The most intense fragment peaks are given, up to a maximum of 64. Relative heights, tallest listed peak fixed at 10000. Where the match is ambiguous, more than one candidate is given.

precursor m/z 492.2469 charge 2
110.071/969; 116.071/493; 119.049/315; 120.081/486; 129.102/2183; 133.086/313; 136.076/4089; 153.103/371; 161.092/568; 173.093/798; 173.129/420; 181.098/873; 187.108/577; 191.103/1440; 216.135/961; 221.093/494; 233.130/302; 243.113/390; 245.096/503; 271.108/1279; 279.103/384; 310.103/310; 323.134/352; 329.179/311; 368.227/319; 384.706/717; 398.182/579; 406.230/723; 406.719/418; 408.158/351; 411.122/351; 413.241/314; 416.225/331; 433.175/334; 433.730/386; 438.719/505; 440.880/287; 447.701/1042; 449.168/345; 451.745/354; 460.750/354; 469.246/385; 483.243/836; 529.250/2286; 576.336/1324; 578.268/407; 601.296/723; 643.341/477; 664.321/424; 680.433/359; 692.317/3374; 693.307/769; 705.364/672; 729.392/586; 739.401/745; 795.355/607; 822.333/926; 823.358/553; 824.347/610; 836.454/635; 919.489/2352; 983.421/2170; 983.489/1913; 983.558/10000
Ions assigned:
191.103: y(2) +TA
406.230: y(4) +SK
576.336: y(6) +GL
739.401: y(7) +Y
836.454: y(8) +P
245.096: b(2) +M[Oxidation]P
408.158: b(3) +Y
578.268: b(5) +GL
173.093: y(2)-H2O
181.098: b(2)-CH4SO
601.296: b(6)-CH4SO
729.392: b(7)-CH4SO
438.719: b(8)-H2O^2
483.243: p-H2O^2
983.489: p
136.076: immonium Y
Putative IDs: {"M[Oxidation]PYGLSKTA": "secure"}
Mods: oxidation on M1; Matched intensity: 27%; Organism: Homo sapiens

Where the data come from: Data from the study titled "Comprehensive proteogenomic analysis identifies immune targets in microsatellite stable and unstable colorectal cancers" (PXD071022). Species of origin: Homo sapiens. Sample conditions: material: primary tumor tissue (colon); clinical group: colorectal adenocarcinoma; extract: HLA class I peptides (W6/32 immunoprecipitation). The spectra come from peptides that were not subjected to protease digestion. Acquired on Orbitrap Ascend.